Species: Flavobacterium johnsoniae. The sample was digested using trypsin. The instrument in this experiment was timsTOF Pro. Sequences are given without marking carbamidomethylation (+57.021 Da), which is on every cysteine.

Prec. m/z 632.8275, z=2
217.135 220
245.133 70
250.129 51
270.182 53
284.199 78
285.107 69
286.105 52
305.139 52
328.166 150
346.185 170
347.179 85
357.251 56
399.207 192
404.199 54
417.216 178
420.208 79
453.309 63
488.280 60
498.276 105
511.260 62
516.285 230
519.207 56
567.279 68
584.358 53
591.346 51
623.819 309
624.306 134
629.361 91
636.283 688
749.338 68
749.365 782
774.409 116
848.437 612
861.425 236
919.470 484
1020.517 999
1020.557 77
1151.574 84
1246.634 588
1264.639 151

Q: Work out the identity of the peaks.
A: 217.135: a2; 245.133: b2; 284.199: internal AVI; 328.166: b3-H2O; 399.207: b4-H2O; 417.216: b4; 420.208: y4; 498.276: b5-H2O; 516.285: b5; 567.279: y11-H2O^2; 623.819: prec-H2O^2; 624.306: prec-NH3^2; 629.361: b6; 636.283: y6; 749.365: y7; 848.437: y8; 919.470: y9; 1020.517: y10; 1264.639: prec

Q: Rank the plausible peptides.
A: LMTAVITDDASK
Reliability: 0.99

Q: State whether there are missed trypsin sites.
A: Zero missed sites.

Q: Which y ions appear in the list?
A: y4, y6, y7, y8, y9 and y10.